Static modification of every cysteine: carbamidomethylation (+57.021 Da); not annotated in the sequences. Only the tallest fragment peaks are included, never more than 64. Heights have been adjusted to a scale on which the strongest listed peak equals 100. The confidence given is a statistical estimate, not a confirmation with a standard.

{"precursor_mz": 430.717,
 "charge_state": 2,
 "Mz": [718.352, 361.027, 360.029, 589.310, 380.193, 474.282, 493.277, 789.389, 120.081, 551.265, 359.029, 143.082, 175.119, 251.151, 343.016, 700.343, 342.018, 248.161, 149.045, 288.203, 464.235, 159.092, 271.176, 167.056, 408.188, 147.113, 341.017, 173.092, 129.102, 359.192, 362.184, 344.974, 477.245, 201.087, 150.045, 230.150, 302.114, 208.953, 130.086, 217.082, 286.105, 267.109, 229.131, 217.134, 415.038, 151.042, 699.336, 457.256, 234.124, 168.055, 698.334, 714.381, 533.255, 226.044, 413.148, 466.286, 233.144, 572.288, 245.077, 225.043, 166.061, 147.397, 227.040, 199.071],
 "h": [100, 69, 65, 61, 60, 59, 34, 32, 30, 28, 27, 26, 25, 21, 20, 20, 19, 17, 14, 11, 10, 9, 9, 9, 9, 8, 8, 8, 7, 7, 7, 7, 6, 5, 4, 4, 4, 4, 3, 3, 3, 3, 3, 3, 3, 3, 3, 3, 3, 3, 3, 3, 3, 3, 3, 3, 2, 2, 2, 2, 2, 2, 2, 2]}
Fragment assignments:
| m/z | ion |
|---|---|
| 718.352 | y5 |
| 589.310 | y4 |
| 474.282 | y3 |
| 789.389 | y6 |
| 143.082 | b2 |
| 175.119 | y1 |
| 700.343 | y5-H2O |
| 288.203 | y2 |
| 159.092 | W immonium |
| 271.176 | y2-NH3 |
| 457.256 | y3-NH3 |
| 572.288 | y4-NH3 |
Putative peptide: AAEDWIR
Confidence in the match: 99%
PTMs: none; Monoisotopic mass: 859.4188 Da; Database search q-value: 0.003; Protein's organism: Trichoplusia ni; Measured neutral mass: 859.419 Da

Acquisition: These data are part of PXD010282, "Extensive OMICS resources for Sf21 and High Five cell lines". The study covers Spodoptera frugiperda and Trichoplusia ni. Experimental condition: strain: High Five; material: cells; extract: tryptic peptides, high pH reversed-phase prefractionated; method: MaxQuant Andromeda peak list, HCD FTMS. Protein digestion was performed with trypsin. Where isotope peaks gave a fragment's charge, it was converted to its singly charged m/z.